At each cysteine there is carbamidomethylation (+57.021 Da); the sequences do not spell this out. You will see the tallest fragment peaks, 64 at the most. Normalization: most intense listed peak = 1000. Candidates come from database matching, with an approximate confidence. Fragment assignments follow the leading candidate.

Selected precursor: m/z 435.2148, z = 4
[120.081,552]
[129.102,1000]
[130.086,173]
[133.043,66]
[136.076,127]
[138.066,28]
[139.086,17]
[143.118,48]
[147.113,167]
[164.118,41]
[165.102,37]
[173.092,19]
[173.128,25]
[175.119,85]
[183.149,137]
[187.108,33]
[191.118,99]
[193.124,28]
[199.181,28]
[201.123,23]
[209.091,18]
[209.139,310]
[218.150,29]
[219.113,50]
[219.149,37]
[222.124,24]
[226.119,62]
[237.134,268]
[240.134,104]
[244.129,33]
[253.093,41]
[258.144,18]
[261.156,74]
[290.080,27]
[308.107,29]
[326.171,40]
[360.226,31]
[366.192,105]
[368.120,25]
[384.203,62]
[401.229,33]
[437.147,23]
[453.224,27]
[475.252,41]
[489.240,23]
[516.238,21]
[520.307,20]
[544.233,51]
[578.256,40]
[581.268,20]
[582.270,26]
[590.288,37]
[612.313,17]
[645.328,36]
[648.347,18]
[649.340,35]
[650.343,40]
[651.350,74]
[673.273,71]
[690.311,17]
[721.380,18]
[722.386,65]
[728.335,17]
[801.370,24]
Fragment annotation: 129.102 (y(1)-H2O) | 120.081 (immonium F) | 209.139 (a(2)) | 237.134 (b(2)) | 130.086 (y(1)-NH3) | 147.113 (y(1)) | 366.192 (b(3)-H2O) | 240.134 (internal EK-H2O) | 261.156 (y(2)) | 673.273 (b(5)) | 133.043 (immonium C(cam)) | 384.203 (b(3)) | 544.233 (b(4)) | 475.252 (y(4)) | 253.093 (internal DH) | 326.171 (internal PID) | 578.256 (internal PIDHD) | 244.129 (y(2)-NH3) | 360.226 (y(3)) | 308.107 (internal FC) | 290.080 (internal CE) | 368.120 (internal DHD) | 801.370 (b(6)) | 437.147 (internal FCE) | 516.238 (a(4)) | 258.144 (internal EK) | 612.313 (y(5))
Top hit: HVFCEKPIDHDVNK (0.99)
Elemental formula: C76H116N22O23S
Intensity explained: 69%
Cleavages seen: 10 of 13
Precursor neutral mass: 1736.830 Da
Order not fixed by the main ion series: H1-V2, P7-D9

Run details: The peptides come from proteins digested with trypsin. Mass spectrometer Q Exactive HF, fragmentation HCD.